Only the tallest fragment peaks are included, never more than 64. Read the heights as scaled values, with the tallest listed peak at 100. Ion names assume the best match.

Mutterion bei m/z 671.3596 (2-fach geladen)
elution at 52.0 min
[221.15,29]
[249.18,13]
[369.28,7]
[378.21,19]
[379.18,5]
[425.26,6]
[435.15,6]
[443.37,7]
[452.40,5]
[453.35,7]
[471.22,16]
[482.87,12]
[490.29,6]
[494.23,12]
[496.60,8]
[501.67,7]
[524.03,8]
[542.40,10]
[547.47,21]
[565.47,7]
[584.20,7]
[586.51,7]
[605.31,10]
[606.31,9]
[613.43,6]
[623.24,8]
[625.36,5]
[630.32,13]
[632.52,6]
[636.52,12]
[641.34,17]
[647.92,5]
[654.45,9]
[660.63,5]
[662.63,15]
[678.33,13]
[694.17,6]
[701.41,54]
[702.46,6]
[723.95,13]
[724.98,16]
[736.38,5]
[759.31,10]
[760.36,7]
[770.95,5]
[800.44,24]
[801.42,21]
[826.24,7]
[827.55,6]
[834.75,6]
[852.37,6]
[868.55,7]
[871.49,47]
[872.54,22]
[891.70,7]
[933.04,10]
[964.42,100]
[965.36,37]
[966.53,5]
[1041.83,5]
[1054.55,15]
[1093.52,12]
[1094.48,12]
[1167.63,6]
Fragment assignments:
ion	m/z
y3-H2O	369.28
a6	443.37
b6-H2O	453.35
b6	471.22
b7	542.40
y12-H2O++	605.31
b8-H2O	623.24
y5	630.32
b8	641.34
precursor-H2O++	662.63
y6	701.41
y6 13C	702.46
y7	800.44
y8	871.49
y8 13C	872.54
b12	1054.55
b13	1167.63
Peptide matches:
1. GGEGGIAVANEVIR | firm, 99%
Chemical formula: C56H96N18O20; Mass error: -0.1 ppm; Explained intensity: 34%; Bonds covered: 6 of 13; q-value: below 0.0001; Precursor neutral mass: 1340.705 Da

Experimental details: The sample was taken from Eubacterium limosum. Experimental condition: strain: ATCC 8486; material: cells; medium: defined medium with 50 mM proline betaine; treatment: growth substrate proline betaine. Digestion enzyme: trypsin. Analysis was carried out on Orbitrap Fusion. MS2 resolution: low (0.5 m/z tolerance).